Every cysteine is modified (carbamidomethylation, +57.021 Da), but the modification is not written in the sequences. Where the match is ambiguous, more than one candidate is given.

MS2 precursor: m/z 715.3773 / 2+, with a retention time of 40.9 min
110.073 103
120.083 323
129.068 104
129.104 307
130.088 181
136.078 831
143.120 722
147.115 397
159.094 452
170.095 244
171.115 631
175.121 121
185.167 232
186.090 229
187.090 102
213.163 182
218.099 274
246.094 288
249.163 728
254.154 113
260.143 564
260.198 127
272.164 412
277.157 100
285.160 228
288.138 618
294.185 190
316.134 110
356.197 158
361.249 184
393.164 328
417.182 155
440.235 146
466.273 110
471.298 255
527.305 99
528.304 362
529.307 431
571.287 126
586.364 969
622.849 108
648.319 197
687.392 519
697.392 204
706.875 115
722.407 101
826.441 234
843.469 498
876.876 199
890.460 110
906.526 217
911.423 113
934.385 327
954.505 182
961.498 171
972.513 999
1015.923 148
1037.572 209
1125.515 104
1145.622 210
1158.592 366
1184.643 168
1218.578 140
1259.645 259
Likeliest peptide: AVTWEQEPQTLK (99%)
PTMs: none
Formula: C64H100N16O21
Precursor mass error: +10.6 ppm
Intensity explained: 51%
Order not fixed by the main ion series: A1-V2, Q6-E7, P8-Q9
Identified fragments: 972.51 is y8; 586.36 is y5; 143.12 is a2; 171.12 is b2; 288.14 is internal TW; 260.14 is internal TW-CO; 843.47 is y7; 159.09 is imm(W); 272.16 is b3; 147.12 is y1; 1158.59 is y9; 129.10 is y1-H2O; 1259.65 is y10; 471.30 is y4-H2O; 826.44 is y7-NH3; 697.39 is y6-H2O; 361.25 is y3; 954.51 is y8-H2O; 130.09 is y1-NH3; 417.18 is internal TWE; 440.24 is b4-H2O; 260.20 is y2; 571.29 is y9-NH3(2+); 254.15 is b3-H2O; 316.13 is internal WE
Another precursor seems to contribute: NMFMAINHPVQK, 2+, precursor 715.37. Ions: 246.09 is b2; 393.16 is b3; 722.41 is y6; 906.53 is y8; 1037.57 is y9; 1184.64 is y10

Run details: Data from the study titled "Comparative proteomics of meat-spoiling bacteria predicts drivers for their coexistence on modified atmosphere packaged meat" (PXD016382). Conditions of this sample: material: bacterial cells; medium: meat simulation medium; time: exponential growth phase. For digestion, trypsin was used. How were the spectra acquired? On Q Exactive HF-X, using HCD.